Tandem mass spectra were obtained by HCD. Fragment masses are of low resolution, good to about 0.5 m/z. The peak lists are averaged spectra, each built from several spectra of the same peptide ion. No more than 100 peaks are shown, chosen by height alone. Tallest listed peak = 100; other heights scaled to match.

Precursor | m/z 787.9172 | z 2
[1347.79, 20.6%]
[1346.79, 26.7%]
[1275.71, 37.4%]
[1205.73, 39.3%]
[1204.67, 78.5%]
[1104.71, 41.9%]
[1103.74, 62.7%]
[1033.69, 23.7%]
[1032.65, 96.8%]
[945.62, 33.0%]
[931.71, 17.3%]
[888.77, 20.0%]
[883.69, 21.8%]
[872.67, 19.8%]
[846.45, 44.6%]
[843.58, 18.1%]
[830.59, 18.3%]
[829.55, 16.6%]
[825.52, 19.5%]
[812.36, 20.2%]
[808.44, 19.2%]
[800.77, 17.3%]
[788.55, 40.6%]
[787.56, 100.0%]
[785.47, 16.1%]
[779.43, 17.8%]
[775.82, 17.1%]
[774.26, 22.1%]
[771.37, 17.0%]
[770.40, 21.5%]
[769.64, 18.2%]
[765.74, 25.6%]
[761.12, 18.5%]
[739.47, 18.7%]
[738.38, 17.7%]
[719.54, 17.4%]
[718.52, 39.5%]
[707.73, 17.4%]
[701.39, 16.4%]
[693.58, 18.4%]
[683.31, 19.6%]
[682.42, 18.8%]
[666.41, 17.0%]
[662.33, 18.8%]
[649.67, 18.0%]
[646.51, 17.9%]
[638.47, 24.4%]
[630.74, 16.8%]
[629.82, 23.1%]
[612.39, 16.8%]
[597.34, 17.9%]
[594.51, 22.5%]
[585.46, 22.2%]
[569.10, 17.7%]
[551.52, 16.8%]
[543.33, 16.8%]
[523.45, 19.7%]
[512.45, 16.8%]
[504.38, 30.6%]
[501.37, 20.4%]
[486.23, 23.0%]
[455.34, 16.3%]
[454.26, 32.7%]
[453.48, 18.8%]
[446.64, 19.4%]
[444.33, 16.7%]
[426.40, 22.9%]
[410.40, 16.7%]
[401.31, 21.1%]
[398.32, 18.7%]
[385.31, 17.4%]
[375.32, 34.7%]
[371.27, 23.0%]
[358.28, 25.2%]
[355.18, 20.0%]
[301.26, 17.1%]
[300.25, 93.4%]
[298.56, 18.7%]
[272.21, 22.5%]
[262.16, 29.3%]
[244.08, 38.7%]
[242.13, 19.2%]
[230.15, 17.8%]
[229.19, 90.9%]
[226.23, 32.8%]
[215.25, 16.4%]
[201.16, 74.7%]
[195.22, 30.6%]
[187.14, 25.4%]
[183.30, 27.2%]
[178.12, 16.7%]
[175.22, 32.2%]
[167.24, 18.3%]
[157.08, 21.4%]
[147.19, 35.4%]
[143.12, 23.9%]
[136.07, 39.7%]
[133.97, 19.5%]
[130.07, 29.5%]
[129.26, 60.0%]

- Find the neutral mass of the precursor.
  1573.820 Da, the result of (m/z minus 1.00728) times 2.

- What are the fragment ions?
    1032.65 y9
  300.25 b3
  229.19 b2
  1204.67 y11
  201.16 a2
  1103.74 y10
  129.26 y1-H2O
  846.45 y7
  1104.71 y10 M+1
  718.52 y6
  1205.73 y11 M+1
  1275.71 y12
  147.19 y1
  375.32 y3
  945.62 y8
  454.26 b5-H2O
  504.38 y4
  262.16 y2
  1346.79 y13
  358.28 y3-NH3
  638.47 y12^2
  1033.69 y9 M+1
  371.27 b4
  272.21 a3
  1347.79 y13 M+1
  719.54 y6 M+1
  543.33 b6
  612.39 b7-H2O
  444.33 a5
  829.55 y7-NH3 or a9

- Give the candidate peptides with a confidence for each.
  VEAATASVQTLEIDK, 99%

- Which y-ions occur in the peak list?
  y1, y2, y3, y4, y6, y7, y8, y9, y10, y11, y12 and y13.

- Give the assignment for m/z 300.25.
  m/z 300.25 is assigned as b3, that is, the first 3 residues (VEA), charge 1+.

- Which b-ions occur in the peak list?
  b2, b3, b4 and b6.